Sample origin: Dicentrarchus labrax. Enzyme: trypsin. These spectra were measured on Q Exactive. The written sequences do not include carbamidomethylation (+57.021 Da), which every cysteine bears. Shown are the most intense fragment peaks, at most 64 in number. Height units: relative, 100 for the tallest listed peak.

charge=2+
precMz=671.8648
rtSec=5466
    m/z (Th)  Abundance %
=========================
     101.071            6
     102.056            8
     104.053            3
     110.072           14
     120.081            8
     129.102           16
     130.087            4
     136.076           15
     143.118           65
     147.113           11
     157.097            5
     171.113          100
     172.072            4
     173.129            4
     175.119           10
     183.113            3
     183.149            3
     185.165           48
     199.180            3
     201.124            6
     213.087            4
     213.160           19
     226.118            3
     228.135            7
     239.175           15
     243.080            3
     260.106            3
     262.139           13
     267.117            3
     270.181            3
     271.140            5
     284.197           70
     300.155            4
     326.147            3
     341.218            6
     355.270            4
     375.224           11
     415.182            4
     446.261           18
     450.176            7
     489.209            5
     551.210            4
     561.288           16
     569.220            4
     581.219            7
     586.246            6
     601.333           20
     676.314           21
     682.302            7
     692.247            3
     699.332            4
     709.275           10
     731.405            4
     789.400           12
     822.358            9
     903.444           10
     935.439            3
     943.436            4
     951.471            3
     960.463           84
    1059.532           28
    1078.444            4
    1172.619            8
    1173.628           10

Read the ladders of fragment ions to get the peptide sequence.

Precursor neutral mass is 1341.715 Da (m/z 671.8648, charge state 2+).

y series | from C-terminus | start H2O + H+ (19.018):
y1 147.113: +128.095 = K
y2 262.139: +115.026 = D
y3 375.224: +113.085 = L/I
y4 446.261: +71.037 = A
y5 561.288: +115.027 = D
y6 676.314: +115.026 = D
y7 789.400: +113.086 = L/I
y8 903.444: +114.044 = N
y9 960.463: +57.019 = G
y10 1059.532: +99.069 = V
y11 1172.619: +113.087 = L/I
From: last y ion; to: whole peptide (MH+); difference: 170.10 = a gap, perhaps A + V, or G + L/I

b ions, from the N-terminus, starting at a proton (1.007):
b2 171.113: +170.106 = a gap, perhaps A + V, or G + L/I
b3 284.197: +113.084 = L/I

Result: [gap 170.106]LVGNLDDALDK, incomplete where a mass is shown. L stands for leucine or isoleucine, which have the same mass.

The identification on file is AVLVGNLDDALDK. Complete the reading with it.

170.106 = AV (calculated 170.106)
The whole peptide comes to 1341.714 Da, against 1341.715 measured.

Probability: 0.99
Fragment annotation: 129.102 -> y(1)-H2O+ | 130.087 -> y(1)-NH3+ | 143.118 -> a(2)+ | 147.113 -> y(1)+ | 157.097 -> VG internal | 171.113 -> b(2)+ | 172.072 -> GN internal | 185.165 -> VL-CO internal | 213.160 -> VL internal | 228.135 -> NL internal | 262.139 -> y(2)+ | 270.181 -> LVG internal | 271.140 -> VGN internal | 284.197 -> b(3)+ | 300.155 -> DAL internal | 375.224 -> y(3)+ | 415.182 -> LDDA internal | 446.261 -> y(4)+ | 561.288 -> y(5)+ | 676.314 -> y(6)+ | 789.400 -> y(7)+ | 903.444 -> y(8)+ | 943.436 -> y(9)-NH3+ | 951.471 -> b(10)-NH3+ | 960.463 -> y(9)+ | 1059.532 -> y(10)+ | 1172.619 -> y(11)+ | 1173.628 -> y(11)+ isotope
Probable second peptide in the scan: TSHYPYAEEILQMCDR, 3+, precursor 671.63. Ions: 175.119 -> y(1)+ | 326.147 -> b(3)+ | 450.176 -> y(3)+ | 489.209 -> b(4)+ | 581.219 -> y(4)+ | 709.275 -> y(5)+ | 822.358 -> y(6)+ | 935.439 -> y(7)+ | 1078.444 -> b(9)+